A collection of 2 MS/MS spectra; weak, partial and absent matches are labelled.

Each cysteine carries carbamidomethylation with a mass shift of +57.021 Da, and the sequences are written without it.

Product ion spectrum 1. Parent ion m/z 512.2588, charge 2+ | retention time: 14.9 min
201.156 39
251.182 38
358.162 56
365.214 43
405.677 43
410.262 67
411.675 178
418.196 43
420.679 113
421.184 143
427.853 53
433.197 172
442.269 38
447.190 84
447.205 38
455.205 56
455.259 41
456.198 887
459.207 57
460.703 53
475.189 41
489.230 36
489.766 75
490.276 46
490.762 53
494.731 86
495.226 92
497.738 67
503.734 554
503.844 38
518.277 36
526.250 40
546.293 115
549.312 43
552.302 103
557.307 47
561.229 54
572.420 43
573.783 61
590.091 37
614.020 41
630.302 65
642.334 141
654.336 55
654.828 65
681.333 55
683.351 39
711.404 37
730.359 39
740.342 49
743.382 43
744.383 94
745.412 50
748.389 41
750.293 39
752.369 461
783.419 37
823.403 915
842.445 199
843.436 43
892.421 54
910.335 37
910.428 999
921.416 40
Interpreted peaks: [(681.333, "y5"), (752.369, "y6"), (823.403, "y7"), (910.428, "y8"), (743.382, "b7"), (842.445, "b8"), (892.421, "y8-H2O"), (447.205, "y8-NH3++"), (843.436, "b8 isotope")]
Match: ISAAERDVY [99%]
Theoretical neutral mass: 1022.5033 Da; Stretches of unproven order: E5-D7

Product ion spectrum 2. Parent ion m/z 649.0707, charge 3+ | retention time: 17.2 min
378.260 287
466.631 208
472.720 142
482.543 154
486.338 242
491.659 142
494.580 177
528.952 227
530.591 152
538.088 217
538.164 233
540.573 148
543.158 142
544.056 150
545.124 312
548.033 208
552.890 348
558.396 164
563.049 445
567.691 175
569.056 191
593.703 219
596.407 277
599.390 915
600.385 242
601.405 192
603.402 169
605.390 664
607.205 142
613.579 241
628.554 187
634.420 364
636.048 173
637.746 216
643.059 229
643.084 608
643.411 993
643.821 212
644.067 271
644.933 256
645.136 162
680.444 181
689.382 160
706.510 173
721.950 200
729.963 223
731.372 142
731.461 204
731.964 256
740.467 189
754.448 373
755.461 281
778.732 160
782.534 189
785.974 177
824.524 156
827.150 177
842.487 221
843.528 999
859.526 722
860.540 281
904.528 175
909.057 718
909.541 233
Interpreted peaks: [(754.448, "y7"), (859.526, "y16++"), (909.057, "y17++"), (782.534, "b7"), (680.444, "b13++"), (843.528, "b16++"), (721.950, "b14-H2O++"), (643.059, "precursor-H2O+++"), (643.411, "precursor-NH3+++"), (755.461, "y7 isotope")]
Match: KVAIIRTPPKSPATPKQL [75%]

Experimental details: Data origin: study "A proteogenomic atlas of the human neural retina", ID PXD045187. Sample organism: Homo sapiens. Experimental condition: material: neural retina; clinical group: healthy (no visual impairment). Peptides were produced with chymotrypsin as the protease. The data come from timsTOF Pro 2.